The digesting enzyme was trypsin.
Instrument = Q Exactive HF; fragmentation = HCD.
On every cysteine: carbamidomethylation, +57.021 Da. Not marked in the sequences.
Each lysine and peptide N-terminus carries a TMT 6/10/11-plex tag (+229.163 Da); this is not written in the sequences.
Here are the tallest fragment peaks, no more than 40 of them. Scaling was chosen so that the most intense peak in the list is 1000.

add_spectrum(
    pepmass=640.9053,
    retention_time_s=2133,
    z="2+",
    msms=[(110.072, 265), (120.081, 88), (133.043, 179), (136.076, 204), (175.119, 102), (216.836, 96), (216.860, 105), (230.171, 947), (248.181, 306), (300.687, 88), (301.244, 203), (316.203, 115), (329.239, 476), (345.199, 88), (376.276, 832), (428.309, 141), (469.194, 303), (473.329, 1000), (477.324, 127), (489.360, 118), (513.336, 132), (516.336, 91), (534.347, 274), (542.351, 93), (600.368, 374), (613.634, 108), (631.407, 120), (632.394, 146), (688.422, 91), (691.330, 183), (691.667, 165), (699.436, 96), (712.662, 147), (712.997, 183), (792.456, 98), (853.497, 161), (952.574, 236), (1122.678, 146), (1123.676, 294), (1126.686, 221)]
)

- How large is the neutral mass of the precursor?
  1279.796 Da. Working: subtract the proton mass 1.00728 from the m/z, then multiply by 2.

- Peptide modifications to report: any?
  No, there is none to report.

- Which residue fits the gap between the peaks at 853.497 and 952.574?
  The difference is 99.077, which corresponds to valine (V), residue mass 99.068.

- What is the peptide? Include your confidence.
  VVNSYLK (0.99)

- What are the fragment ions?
  230.171 = tag ion | 376.276 = y(1) | 329.239 = b(1) | 952.574 = y(6) | 136.076 = immonium Y | 301.244 = a(1) | 853.497 = y(5) | 632.394 = p-NH3^2 | 428.309 = b(2) | 489.360 = y(2) | 792.456 = b(5) | 542.351 = b(3)